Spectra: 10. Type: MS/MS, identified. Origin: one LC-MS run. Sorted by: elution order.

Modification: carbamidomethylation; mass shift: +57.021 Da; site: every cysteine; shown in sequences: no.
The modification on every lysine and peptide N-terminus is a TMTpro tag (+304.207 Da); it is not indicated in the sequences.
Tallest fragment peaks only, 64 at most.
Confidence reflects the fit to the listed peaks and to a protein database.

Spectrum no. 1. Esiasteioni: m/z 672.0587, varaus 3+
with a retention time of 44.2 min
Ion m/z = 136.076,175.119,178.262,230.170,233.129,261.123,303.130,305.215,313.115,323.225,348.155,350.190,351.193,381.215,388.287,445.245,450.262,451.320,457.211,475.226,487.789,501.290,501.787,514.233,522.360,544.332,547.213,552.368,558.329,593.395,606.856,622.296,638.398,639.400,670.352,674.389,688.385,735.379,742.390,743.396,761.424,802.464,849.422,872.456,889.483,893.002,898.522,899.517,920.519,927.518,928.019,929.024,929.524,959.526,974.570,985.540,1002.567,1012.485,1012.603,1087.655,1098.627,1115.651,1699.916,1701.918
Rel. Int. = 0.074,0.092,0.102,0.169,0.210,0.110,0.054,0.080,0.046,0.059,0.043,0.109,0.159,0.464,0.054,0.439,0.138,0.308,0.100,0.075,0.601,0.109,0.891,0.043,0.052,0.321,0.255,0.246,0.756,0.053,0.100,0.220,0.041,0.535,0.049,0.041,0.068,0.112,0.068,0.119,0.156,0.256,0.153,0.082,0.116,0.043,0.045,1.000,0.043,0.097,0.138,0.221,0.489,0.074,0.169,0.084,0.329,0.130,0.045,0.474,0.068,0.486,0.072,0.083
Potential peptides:
1. QRGDQLIPYSTK	0.95
Identified fragments: 136.076 [imm. Y], 233.129 [PY-CO internal], 261.123 [PY internal], 305.215 [intact tag], 348.155 [PYS internal], 381.215 [b4++], 445.245 [b5++], 450.262 [y5++], 451.320 [y1], 501.787 [b6++], 552.368 [y2], 558.329 [b7++], 606.856 [b8++], 639.400 [y3], 688.385 [b9++], 761.424 [b4], 802.464 [y4], 872.456 [b5-NH3], 889.483 [b5], 899.517 [y5], 974.570 [a6], 985.540 [b6-NH3], 1002.567 [b6], 1012.603 [y6], 1087.655 [a7], 1098.627 [b7-NH3], 1115.651 [b7]

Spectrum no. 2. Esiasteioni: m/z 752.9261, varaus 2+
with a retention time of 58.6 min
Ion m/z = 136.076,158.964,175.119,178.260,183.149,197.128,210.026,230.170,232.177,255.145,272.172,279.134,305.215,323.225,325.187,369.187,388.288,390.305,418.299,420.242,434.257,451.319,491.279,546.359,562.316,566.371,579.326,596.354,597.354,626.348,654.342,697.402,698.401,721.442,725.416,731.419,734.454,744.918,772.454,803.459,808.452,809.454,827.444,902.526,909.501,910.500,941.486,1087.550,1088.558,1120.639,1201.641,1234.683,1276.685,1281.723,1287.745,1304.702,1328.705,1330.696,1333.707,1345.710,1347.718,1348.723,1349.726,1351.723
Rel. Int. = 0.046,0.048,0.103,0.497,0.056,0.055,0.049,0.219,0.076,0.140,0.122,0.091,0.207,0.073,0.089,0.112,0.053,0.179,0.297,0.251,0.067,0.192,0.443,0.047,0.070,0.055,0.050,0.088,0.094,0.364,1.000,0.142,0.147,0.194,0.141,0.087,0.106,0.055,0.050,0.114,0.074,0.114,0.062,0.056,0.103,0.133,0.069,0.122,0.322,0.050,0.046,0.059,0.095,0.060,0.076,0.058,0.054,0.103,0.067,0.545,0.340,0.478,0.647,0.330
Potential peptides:
1. IFNETPINPR	0.90
Identified fragments: 175.119 [y1], 255.145 [y2-NH3], 272.172 [y2], 305.215 [intact tag], 369.187 [y3-NH3], 390.305 [a1], 418.299 [b1], 579.326 [y5-NH3], 596.354 [y5], 697.402 [y6], 808.452 [b4], 909.501 [b5], 1087.550 [y9]

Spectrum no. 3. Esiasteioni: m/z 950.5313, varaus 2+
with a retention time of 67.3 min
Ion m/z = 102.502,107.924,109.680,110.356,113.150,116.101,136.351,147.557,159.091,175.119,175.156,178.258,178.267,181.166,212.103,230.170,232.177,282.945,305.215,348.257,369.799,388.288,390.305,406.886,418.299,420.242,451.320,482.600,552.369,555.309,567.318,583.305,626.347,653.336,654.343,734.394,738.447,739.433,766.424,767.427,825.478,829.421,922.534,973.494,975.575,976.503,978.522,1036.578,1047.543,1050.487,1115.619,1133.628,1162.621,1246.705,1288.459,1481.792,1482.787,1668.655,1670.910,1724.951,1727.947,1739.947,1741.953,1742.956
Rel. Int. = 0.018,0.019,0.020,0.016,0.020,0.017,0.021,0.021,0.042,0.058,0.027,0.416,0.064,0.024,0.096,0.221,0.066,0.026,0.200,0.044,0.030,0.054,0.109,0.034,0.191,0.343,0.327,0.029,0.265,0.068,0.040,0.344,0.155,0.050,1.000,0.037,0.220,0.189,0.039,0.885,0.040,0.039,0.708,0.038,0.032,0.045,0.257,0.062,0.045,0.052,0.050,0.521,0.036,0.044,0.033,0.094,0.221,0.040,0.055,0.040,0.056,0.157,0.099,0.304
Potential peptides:
1. DYALPNPSWTK	0.99
Identified fragments: 159.091 [imm. W], 212.103 [PN internal], 305.215 [intact tag], 420.242 [b1], 451.320 [y1], 552.369 [y2], 555.309 [a2], 567.318 [y7++], 583.305 [b2], 626.347 [a3], 654.343 [b3], 738.447 [y3], 739.433 [a4], 767.427 [b4], 825.478 [y4], 922.534 [y5], 978.522 [b6], 1036.578 [y6], 1115.619 [y7-H2O], 1133.628 [y7], 1246.705 [y8]

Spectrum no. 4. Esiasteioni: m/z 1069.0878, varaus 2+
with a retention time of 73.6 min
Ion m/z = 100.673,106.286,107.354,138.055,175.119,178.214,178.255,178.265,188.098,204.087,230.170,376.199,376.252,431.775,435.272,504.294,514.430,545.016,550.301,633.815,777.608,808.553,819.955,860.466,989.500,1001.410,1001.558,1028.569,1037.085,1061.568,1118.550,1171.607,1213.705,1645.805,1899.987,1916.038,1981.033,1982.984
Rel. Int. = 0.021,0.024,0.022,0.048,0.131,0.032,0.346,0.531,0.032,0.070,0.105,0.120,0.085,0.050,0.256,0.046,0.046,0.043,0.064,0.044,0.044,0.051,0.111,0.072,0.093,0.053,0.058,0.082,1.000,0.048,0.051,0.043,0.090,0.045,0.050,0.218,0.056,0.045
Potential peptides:
1. AKFEELNM[Oxidation]DLFR	0.99
Identified fragments: 175.119 [y1], 376.252 [b1], 435.272 [y3], 550.301 [y4], 808.553 [b2], 860.466 [y7-CH4SO], 989.500 [y8-CH4SO], 1037.085 [prec-CH4SO++], 1118.550 [y9-CH4SO], 1213.705 [b5]

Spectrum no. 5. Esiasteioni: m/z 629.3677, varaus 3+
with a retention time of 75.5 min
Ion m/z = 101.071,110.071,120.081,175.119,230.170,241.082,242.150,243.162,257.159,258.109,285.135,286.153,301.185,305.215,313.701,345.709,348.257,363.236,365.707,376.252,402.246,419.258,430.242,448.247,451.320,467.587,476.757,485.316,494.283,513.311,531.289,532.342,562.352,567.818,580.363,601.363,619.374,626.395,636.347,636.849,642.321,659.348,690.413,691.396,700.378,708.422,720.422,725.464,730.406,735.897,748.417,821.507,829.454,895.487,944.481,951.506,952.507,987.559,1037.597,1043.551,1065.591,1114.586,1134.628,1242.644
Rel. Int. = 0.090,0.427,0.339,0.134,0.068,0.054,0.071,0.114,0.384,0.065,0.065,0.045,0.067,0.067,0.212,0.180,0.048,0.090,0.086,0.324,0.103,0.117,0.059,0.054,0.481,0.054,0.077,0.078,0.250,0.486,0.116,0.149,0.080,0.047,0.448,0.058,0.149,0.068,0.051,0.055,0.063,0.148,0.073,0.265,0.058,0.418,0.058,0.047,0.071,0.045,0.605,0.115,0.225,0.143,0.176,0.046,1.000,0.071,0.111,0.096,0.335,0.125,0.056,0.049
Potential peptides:
1. NLSEFGLIQEK	0.99
Identified fragments: 101.071 [imm. Q], 120.081 [imm. F], 242.150 [IQ internal], 258.109 [QE internal], 305.215 [intact tag], 345.709 [y3-H2O++], 419.258 [b1], 451.320 [y1], 532.342 [b2], 562.352 [y2-H2O], 580.363 [y2], 601.363 [b3-H2O], 619.374 [b3], 690.413 [y3-H2O], 691.396 [y3-NH3], 708.422 [y3], 720.422 [a4], 730.406 [b4-H2O], 748.417 [b4], 821.507 [y4], 895.487 [b5], 952.507 [b6], 1037.597 [a7], 1065.591 [b7]
Probably mixed in: AHLVFDFHQAVDGLQEVQR, 4+, precursor 629.09. Ions: 175.119 [y1], 402.246 [y3], 513.311 [b2], 531.289 [y4], 626.395 [b3], 659.348 [y5], 725.464 [b4], 829.454 [y7], 944.481 [y8], 987.559 [b6], 1043.551 [y9], 1114.586 [y10], 1134.628 [b7], 1242.644 [y11]

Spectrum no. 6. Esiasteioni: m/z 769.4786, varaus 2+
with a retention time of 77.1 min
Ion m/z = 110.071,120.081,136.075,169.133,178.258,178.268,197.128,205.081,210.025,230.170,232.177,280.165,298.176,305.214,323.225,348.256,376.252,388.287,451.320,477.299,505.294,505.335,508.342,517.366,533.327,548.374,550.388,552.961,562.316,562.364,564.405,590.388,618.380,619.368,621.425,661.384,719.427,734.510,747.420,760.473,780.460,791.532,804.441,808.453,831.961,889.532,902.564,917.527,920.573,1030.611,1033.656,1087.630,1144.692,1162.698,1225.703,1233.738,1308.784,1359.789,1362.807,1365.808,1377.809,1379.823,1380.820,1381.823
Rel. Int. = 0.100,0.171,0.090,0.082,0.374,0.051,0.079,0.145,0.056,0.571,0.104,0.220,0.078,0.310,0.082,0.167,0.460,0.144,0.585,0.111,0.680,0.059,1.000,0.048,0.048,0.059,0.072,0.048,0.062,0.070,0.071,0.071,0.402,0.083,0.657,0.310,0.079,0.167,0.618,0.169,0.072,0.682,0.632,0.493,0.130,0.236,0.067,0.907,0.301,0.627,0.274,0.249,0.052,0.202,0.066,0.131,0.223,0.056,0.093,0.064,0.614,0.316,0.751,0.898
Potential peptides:
1. AELEGLLGK	0.99
Identified fragments: 305.214 [intact tag], 348.256 [a1], 376.252 [b1], 451.320 [y1], 477.299 [a2], 505.294 [b2], 508.342 [y2], 590.388 [a3], 618.380 [b3], 621.425 [y3], 719.427 [a4], 734.510 [y4], 747.420 [b4], 760.473 [prec-H2O++], 791.532 [y5], 804.441 [b5], 889.532 [a6], 902.564 [y6-H2O], 917.527 [b6], 920.573 [y6], 1030.611 [b7], 1033.656 [y7], 1087.630 [b8], 1144.692 [y8-H2O], 1162.698 [y8]

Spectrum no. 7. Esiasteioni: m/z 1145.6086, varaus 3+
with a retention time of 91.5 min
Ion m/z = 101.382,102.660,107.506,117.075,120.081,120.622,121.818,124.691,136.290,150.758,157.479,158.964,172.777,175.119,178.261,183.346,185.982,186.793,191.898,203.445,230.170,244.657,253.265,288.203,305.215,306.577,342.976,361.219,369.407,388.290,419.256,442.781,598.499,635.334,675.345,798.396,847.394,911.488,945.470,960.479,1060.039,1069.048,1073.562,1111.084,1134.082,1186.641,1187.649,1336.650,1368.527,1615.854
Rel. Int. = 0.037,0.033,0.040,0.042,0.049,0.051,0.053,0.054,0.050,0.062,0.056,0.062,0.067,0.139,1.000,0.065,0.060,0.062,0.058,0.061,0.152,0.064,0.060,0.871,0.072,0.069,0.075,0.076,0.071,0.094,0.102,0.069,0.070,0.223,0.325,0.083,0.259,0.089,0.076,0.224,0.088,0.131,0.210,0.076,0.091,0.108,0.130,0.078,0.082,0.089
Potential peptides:
1. NTDYFSQLKDNSNIILLGDSQGDLR	0.90
Identified fragments: 120.081 [imm. F], 175.119 [y1], 288.203 [y2], 305.215 [intact tag], 419.256 [b1], 635.334 [b3], 675.345 [y6], 798.396 [b4], 847.394 [y8], 945.470 [b5], 960.479 [y9], 1060.039 [b13-NH3++], 1073.562 [y10], 1186.641 [y11], 1187.649 [y11 iso1]

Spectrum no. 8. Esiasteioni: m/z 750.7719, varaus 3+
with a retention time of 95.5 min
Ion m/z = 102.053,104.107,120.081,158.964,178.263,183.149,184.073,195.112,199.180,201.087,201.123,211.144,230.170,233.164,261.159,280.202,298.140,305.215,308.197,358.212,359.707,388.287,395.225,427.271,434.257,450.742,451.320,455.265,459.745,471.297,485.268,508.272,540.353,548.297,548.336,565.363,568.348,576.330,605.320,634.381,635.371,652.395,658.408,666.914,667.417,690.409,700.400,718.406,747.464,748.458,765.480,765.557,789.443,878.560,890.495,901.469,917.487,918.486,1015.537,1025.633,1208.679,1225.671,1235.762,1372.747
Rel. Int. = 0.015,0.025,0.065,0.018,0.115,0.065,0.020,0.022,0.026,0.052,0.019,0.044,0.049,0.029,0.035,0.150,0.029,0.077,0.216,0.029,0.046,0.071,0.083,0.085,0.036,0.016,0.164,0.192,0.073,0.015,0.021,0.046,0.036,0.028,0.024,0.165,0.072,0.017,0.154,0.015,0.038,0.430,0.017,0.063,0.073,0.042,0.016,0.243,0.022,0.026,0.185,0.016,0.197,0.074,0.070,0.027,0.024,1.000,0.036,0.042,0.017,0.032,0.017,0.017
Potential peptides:
1. ENGIAEPPIFLLSNK	0.90
2. ENGIAEPPIFLISNK	0.10
Identified fragments (top candidate): 120.081 [imm. F], 183.149 [PI-CO internal], 195.112 [PP internal], 201.087 [AE internal], 201.123 [LS internal], 211.144 [PI internal], 233.164 [IF-CO internal], 261.159 [IF internal], 298.140 [AEP internal], 305.215 [intact tag], 308.197 [PPI internal], 358.212 [PIF internal], 434.257 [b1], 451.320 [y1], 455.265 [PPIF internal], 471.297 [PIFL internal], 548.297 [b2], 548.336 [y2-NH3], 565.363 [y2], 568.348 [PPIFL internal], 605.320 [b3], 634.381 [y3-H2O], 635.371 [y3-NH3], 652.395 [y3], 666.914 [y9++], 667.417 [y9++ iso1], 690.409 [a4], 700.400 [b4-H2O], 718.406 [b4], 747.464 [y4-H2O], 748.458 [y4-NH3], 765.480 [y4], 789.443 [b5], 878.560 [y5], 890.495 [a6], 918.486 [b6], 1015.537 [b7], 1025.633 [y6], 1225.671 [b9], 1235.762 [y8], 1372.747 [b10]

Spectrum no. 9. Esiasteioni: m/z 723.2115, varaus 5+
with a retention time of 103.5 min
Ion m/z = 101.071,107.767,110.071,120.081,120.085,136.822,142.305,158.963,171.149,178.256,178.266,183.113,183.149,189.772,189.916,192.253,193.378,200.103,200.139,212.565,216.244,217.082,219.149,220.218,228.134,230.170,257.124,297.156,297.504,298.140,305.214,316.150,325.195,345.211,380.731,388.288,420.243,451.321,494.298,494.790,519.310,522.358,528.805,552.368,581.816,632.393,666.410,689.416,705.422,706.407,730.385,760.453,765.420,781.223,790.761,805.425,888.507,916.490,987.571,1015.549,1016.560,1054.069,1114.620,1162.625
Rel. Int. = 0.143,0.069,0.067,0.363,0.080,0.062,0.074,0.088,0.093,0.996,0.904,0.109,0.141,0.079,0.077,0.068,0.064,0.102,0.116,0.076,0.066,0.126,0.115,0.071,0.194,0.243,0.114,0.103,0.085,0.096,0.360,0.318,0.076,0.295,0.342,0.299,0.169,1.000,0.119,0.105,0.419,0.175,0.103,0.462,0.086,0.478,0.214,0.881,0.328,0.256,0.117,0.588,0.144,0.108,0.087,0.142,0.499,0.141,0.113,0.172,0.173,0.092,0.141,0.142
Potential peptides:
1. DVLGAQVSEVVPLPEHGVSVVFVNLGNTK	0.90
Identified fragments: 101.071 [imm. Q], 110.071 [imm. H], 120.081 [imm. F], 200.103 [AQ internal], 200.139 [QV-CO internal], 217.082 [SE internal], 228.134 [QV internal], 257.124 [GAQ internal], 298.140 [VSE-H2O internal], 305.214 [intact tag], 316.150 [VSE internal], 325.195 [y3-NH3++], 420.243 [b1], 451.321 [y1], 519.310 [b2], 552.368 [y2], 632.393 [b3], 666.410 [y3], 689.416 [b4], 705.422 [y4-H2O], 706.407 [y4-NH3], 760.453 [b5], 888.507 [b6], 987.571 [b7], 1016.560 [b17++]

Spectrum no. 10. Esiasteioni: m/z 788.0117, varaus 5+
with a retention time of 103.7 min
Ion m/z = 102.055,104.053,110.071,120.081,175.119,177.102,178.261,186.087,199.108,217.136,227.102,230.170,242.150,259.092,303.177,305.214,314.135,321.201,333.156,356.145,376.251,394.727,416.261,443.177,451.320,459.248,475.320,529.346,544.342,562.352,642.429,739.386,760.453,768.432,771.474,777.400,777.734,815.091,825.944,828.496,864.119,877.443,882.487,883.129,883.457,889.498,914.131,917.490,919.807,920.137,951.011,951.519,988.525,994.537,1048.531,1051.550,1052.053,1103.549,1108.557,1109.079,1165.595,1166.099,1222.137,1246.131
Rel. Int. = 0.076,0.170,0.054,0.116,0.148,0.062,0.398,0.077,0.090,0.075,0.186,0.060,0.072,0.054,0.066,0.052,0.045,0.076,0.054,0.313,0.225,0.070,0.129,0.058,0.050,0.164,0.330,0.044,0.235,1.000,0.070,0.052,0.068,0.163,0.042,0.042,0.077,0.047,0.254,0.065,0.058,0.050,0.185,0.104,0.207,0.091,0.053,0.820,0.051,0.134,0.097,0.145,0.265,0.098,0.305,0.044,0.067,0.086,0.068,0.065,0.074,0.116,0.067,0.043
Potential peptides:
1. AVSPEEMLQGFLNNNSHLDKDCGELILQR	0.99
Identified fragments: 102.055 [imm. E], 104.053 [imm. M], 110.071 [imm. H], 120.081 [imm. F], 175.119 [y1], 186.087 [QG internal], 199.108 [PE-CO internal], 227.102 [PE internal], 242.150 [LQ internal], 259.092 [EE internal], 303.177 [y2], 305.214 [intact tag], 314.135 [SPE internal], 333.156 [QGF internal], 356.145 [PEE internal], 376.251 [b1], 416.261 [y3], 443.177 [SPEE internal], 475.320 [b2], 529.346 [y4], 544.342 [b3-H2O], 562.352 [b3], 642.429 [y5], 739.386 [y16+++], 768.432 [y10++], 771.474 [y6], 777.400 [y17+++], 777.734 [y17+++ iso1], 815.091 [y18+++], 825.944 [y11++], 828.496 [y7], 864.119 [y19+++], 882.487 [y12++], 883.129 [y20+++], 883.457 [y20+++ iso1], 889.498 [a6], 917.490 [b6], 951.011 [y13++], 951.519 [y13++ iso1], 988.525 [y8], 994.537 [y14++], 1048.531 [b7], 1051.550 [y15++], 1052.053 [y15++ iso1], 1103.549 [y9], 1165.595 [y17++], 1166.099 [y17++ iso1], 1222.137 [y18++]

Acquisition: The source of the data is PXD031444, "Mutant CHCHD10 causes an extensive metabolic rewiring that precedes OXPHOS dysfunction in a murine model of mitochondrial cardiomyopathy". Sample from Mus musculus. Sample conditions: material: heart. Digestion: trypsin. Note that the data were acquired on Orbitrap Fusion Lumos with HCD fragmentation.